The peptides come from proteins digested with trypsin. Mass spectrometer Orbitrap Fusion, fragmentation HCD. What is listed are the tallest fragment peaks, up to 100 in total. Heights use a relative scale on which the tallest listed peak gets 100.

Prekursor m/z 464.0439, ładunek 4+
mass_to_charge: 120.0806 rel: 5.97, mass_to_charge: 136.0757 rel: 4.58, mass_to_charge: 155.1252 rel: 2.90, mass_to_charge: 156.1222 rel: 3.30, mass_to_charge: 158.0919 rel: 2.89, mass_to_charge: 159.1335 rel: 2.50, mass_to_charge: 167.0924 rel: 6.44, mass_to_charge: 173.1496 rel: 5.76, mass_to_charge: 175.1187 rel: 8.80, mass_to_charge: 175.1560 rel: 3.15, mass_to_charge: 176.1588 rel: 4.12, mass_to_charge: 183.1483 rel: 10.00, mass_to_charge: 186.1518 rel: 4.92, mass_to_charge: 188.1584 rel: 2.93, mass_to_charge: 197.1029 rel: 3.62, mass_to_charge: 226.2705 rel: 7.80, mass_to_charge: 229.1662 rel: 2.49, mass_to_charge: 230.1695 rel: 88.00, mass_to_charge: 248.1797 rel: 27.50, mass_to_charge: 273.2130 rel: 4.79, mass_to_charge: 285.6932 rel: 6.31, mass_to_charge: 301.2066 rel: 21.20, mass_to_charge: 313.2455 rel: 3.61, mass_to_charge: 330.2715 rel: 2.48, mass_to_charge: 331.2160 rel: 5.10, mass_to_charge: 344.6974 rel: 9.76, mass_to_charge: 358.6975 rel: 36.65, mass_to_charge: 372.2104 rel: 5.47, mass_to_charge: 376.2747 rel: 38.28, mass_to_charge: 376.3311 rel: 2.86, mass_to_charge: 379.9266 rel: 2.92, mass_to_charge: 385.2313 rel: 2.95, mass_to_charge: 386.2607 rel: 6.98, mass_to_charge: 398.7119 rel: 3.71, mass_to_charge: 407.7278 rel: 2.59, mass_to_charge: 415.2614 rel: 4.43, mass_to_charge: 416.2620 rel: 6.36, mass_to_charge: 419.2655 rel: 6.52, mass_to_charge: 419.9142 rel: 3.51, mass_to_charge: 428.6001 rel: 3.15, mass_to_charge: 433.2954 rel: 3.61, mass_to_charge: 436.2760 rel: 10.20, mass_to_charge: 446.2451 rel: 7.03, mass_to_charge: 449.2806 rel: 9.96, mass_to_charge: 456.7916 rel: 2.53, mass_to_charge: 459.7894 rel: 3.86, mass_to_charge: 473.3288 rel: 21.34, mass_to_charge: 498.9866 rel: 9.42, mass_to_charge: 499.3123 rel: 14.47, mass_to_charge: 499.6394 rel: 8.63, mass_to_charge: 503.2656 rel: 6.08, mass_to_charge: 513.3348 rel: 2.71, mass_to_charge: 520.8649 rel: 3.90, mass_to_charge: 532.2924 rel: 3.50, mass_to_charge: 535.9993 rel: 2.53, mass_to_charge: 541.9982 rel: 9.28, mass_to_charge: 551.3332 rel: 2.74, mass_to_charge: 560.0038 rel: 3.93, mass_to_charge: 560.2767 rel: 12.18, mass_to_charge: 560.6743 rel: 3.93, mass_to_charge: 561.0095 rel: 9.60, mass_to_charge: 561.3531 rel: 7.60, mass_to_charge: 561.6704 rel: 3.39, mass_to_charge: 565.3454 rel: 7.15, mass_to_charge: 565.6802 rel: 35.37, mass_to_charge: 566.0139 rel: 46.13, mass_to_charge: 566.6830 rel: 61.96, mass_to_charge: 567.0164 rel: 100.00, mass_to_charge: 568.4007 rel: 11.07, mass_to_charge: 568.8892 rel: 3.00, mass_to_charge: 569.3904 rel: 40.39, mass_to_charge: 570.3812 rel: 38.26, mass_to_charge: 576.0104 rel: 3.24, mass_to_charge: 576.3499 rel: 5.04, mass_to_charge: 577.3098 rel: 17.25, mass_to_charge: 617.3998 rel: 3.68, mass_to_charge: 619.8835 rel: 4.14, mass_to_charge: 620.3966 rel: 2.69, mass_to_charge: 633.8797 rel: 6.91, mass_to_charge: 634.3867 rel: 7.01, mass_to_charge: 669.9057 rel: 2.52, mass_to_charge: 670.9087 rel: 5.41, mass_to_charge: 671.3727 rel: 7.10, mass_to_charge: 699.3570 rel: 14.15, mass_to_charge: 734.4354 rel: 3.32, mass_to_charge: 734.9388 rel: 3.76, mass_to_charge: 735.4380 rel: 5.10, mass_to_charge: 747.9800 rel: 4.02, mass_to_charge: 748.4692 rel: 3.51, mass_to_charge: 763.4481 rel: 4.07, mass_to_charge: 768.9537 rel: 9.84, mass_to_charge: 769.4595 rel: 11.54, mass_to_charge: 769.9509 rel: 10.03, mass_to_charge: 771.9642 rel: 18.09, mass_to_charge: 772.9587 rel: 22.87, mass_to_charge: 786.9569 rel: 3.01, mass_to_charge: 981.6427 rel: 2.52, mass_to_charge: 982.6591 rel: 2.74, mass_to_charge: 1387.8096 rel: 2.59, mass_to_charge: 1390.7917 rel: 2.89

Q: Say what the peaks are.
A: 376.2747 [y1 +K[TMT6plex]] | 473.3288 [y2 +P] | 570.3812 [y3 +P] | 285.6932 [y3^2+] | 520.8649 [y5^2+ +IK[TMT6plex]] | 569.3904 [y6^2+ +P] | 379.9266 [y6^3+] | 747.9800 [y10^2+] | 498.9866 [y10^3+] | 446.2451 [b2 +[TMT6plex]-ES] | 503.2656 [b3 +G] | 358.6975 [b5^2+ +GR] | 428.6001 [b8^3+ +PIK[TMT6plex]] | 699.3570 [b5-NH3] | 398.7119 [b6-NH3^2+] | 633.8797 [b8-NH3^2+] | 331.2160 [a1] | 459.7894 [parent-NH3^4+] | 568.4007 [int. PIK[TMT6plex]] | 230.1695 [intact tag] | 634.3867 [b8-NH3^2+ iso1]

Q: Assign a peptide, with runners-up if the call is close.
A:
#1 [TMT6plex]-ESGGRPIK[TMT6plex]PPK[TMT6plex], probability 0.99

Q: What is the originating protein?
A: Bromodomain-containing protein 3 (BRD3, Q15059), residues 280 to 290.

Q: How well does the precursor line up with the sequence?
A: Theoretical m/z 464.0449; mass error -2.1 ppm.

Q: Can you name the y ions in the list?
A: y1, y2, y3, y5, y6 and y10.